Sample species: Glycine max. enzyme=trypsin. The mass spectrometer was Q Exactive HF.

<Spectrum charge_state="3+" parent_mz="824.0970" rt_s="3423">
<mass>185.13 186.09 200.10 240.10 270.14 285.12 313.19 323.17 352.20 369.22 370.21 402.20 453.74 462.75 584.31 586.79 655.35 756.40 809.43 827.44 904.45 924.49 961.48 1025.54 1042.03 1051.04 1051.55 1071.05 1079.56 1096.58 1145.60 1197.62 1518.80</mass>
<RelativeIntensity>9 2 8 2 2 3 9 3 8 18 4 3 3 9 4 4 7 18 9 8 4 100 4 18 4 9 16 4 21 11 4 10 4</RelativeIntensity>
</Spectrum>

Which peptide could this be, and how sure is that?
LAQGPGERPPAAQTATPATASQPPR (near certain)

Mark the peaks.
185.13 -> b2 | 186.09 -> QG internal | 200.10 -> AQ internal | 270.14 -> ATP internal | 313.19 -> b3 | 323.17 -> QPP internal | 352.20 -> b4-H2O | 369.22 -> y3 | 370.21 -> b4 | 453.74 -> b9^2+ | 462.75 -> y9^2+ | 584.31 -> y5 | 655.35 -> y6 | 756.40 -> y7 | 809.43 -> b8 | 827.44 -> y8 | 924.49 -> y9 | 1025.54 -> y10 | 1042.03 -> y21-H2O^2+ | 1051.04 -> y21^2+ | 1051.55 -> b22^2+ | 1071.05 -> y22-NH3^2+ | 1079.56 -> y22^2+ | 1096.58 -> y11 | 1145.60 -> b12 | 1197.62 -> y12

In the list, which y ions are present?
y3, y5, y6, y7, y8, y9, y10, y11, y12, y21 and y22.

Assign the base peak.
The peak at m/z 924.49 is assigned to y9, which represents the last 9 residues (PATASQPPR), charge 1+.